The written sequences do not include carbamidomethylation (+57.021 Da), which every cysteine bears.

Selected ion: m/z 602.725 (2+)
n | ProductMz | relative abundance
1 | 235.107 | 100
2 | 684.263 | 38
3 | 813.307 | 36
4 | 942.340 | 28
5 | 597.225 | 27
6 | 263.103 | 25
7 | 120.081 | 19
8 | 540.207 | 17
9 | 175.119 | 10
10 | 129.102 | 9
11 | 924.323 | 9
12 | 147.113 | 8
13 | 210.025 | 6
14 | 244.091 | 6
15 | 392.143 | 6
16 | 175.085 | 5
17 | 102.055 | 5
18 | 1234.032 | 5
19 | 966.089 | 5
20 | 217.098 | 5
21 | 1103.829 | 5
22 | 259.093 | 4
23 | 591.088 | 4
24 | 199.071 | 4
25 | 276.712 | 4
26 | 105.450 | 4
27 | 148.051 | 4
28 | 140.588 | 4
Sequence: DFEESGSM(diox)DR
How sure: 85%
Lower-ranked matches: none in contention
Mods: dioxidation on M8
Monoisotopic mass: 1203.4350 Da
Matched intensity: 80%
Bonds covered: 6 of 9
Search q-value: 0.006
Taxon: Dictyostelium discoideum
Order taken from the database: D1-F2, S7-D9
Labelled peaks:
- y_1+, 175.119
- y_4+, 540.207
- y_5+, 597.225
- y_6+, 684.263
- y_7+, 813.307
- y_8+, 942.340
- b_2+, 263.103
- b_3+, 392.143
- y_8-H2O+, 924.323
- a_2+, 235.107
- int EE, 259.093
- imm. E, 102.055
- imm. F, 120.081

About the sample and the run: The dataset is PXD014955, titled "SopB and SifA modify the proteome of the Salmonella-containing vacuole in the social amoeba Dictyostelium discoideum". The study's record names Dictyostelium discoideum and Salmonella enterica subsp. enterica serovar Typhimurium str. 14028S. Experimental condition: fraction: gel slice 5. Digestion of the proteins employed trypsin. How were the spectra acquired? On Q Exactive, using HCD.